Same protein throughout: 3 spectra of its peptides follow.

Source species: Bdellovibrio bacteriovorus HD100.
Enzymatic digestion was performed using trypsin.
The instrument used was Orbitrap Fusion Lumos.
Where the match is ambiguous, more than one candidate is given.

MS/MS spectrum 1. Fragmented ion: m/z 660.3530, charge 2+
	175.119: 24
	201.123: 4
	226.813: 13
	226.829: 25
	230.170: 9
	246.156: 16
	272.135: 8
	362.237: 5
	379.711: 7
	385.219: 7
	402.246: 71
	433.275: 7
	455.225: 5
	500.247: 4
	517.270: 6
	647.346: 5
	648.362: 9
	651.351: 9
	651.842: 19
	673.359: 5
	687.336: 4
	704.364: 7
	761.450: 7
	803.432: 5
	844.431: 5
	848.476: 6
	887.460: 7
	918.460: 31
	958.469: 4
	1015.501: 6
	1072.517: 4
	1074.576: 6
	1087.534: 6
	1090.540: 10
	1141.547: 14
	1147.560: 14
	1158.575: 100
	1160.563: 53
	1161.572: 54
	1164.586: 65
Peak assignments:
175.119	y1 +R
402.246	y3 +LN
517.270	y4 +D
673.359	y6 +GV
844.431	y8 +GN
958.469	y9 +N
362.237	b1 +[TMTpro]-G
647.346	b4 +NGN
704.364	b5 +G
803.432	b6 +V
918.460	b7 +D
272.135	y2-17
385.219	y3-17
500.247	y4-17
687.336	b5-17
651.351	precursor-18(2+)
651.842	precursor-17(2+)
Interpretation: [TMTpro]-GNGNGVDLNR [99%]

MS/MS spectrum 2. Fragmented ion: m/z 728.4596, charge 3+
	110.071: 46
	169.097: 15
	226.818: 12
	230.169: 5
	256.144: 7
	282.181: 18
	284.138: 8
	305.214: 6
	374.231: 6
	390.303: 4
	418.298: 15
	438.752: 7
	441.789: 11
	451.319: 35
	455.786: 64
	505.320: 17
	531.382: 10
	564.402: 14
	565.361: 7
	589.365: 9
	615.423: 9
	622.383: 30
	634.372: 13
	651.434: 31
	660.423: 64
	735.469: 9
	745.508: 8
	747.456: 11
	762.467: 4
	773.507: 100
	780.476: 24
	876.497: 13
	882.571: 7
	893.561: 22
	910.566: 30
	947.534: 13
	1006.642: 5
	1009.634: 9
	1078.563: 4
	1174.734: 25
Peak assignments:
451.319	y1 +K[TMTpro]
564.402	y2 +L
651.434	y3 +S
780.476	y4 +E
893.561	y5 +L
1006.642	y6 +I
1174.734	y8 +PA
418.298	b1 +[TMTpro]-I
531.382	b2 +I
660.423	b3 +E
773.507	b4 +I
910.566	b5 +H
455.786	b5(2+)
1009.634	b6 +V
505.320	b6(2+)
589.365	b8(2+) +PA
762.467	y4-18
390.303	a1
745.508	a4
882.571	a5
169.097	int PA
282.181	int PAI
110.071	imm. H
305.214	whole tag
Interpretation: [TMTpro]-IIEIHVPAILESLK[TMTpro] [99%]

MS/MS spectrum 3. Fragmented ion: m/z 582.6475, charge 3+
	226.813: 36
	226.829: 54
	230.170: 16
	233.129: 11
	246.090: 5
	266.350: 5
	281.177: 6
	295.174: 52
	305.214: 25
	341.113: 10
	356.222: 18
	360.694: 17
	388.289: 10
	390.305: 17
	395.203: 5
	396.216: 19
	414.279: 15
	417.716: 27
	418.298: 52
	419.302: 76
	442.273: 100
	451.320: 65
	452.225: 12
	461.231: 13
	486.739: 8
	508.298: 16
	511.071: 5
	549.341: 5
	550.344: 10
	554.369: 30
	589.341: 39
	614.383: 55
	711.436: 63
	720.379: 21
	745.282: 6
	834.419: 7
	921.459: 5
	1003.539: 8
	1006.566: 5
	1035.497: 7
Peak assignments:
451.320	y1 +K[TMTpro]
614.383	y2 +Y
711.436	y3 +P
356.222	y3(2+)
442.273	b1 +[TMTpro]-H
589.341	b2 +F
295.174	b2(2+)
720.379	b3 +M
360.694	b3(2+)
834.419	b4 +N
417.716	b4(2+)
921.459	b5 +S
461.231	b5(2+)
1035.497	b6 +N
452.225	b5-18(2+)
414.279	a1
246.090	int MN
305.214	whole tag
Interpretation: [TMTpro]-HFMNSNPYK[TMTpro] [99%]

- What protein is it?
  Putative carboxypeptidase (Bd1776, Q6MM67).

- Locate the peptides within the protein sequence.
  HFMNSNPYK (50-58), GNGNGVDLNR (78-87), IIEIHVPAILESLK (199-212).

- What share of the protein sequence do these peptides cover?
  The peptides cover 33 of the 215 residues, i.e. 15%.